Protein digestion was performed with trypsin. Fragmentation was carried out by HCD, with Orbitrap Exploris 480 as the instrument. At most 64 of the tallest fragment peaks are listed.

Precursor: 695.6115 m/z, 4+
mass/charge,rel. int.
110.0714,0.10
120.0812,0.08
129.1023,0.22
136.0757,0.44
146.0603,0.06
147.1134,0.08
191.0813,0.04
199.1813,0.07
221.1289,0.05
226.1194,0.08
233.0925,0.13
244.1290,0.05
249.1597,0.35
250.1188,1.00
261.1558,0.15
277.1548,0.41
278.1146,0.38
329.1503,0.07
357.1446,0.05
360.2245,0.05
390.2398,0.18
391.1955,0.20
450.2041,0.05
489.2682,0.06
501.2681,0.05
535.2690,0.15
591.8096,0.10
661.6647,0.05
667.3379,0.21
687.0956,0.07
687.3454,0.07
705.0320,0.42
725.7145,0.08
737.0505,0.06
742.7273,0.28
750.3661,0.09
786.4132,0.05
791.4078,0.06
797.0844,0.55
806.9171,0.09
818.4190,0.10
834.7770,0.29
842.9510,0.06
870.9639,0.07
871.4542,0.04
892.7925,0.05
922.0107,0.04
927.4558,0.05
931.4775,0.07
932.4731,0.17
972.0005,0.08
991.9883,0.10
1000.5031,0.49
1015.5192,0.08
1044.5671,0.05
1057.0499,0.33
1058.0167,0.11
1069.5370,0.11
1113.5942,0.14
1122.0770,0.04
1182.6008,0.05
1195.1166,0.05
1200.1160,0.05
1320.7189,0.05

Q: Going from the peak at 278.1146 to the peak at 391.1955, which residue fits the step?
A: Spacing 113.0809 -> leucine or isoleucine (L/I), residue mass 113.0841.

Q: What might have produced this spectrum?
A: NYIYLIGSDKLSTELHNLSEEVNK
Est. probability: 99%

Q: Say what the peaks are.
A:
imm(H): 110.0714
y1-H2O: 129.1023
imm(Y): 136.0757
y1: 147.1134
y2-NH3: 244.1290
internal YI-CO: 249.1597
a2: 250.1188
y2: 261.1558
internal YI: 277.1548
b2: 278.1146
y3: 360.2245
internal IYL: 390.2398
b3: 391.1955
y4: 489.2682
y9++: 535.2690
y10++: 591.8096
b5: 667.3379
y19+++: 705.0320
y20+++: 742.7273
y13++: 750.3661
y21+++: 797.0844
y14++: 806.9171
y7: 818.4190
y22+++: 834.7770
y15++: 870.9639
y8: 932.4731
y17++: 972.0005
y18-NH3++: 991.9883
y18++: 1000.5031
y19++: 1057.0499
y9: 1069.5370
y20++: 1113.5942
y10: 1182.6008
y21++: 1195.1166